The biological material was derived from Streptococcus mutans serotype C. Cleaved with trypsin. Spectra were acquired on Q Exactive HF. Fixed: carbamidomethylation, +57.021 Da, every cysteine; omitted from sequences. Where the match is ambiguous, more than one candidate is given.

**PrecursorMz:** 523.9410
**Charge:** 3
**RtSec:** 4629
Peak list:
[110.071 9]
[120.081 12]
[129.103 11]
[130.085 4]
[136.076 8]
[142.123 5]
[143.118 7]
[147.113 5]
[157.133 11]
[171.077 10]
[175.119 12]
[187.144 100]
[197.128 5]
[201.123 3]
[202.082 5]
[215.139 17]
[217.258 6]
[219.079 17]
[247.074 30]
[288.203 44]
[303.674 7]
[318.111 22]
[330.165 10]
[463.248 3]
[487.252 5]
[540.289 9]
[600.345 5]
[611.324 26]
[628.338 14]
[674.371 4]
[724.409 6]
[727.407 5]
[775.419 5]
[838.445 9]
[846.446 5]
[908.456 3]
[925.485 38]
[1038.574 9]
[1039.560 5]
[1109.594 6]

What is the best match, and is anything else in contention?
TLDMAISNIAHDIR (99%)

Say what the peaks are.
{"y1 +R": 175.119, "y2 +I": 288.203, "y4 +HD": 540.289, "y5 +A": 611.324, "y6 +I": 724.409, "y7 +N": 838.445, "y8 +S": 925.485, "y8^2": 463.248, "y9 +I": 1038.574, "y10 +A": 1109.594, "b2 +TL": 215.139, "b3 +D": 330.165, "y8-17": 908.456, "b2-18": 197.128, "a2": 187.144, "IS internal": 201.123, "SN internal": 202.082, "DM-28 internal": 219.079, "DM internal": 247.074, "DMA internal": 318.111, "Imm-H": 110.071}

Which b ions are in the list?
b2 and b3.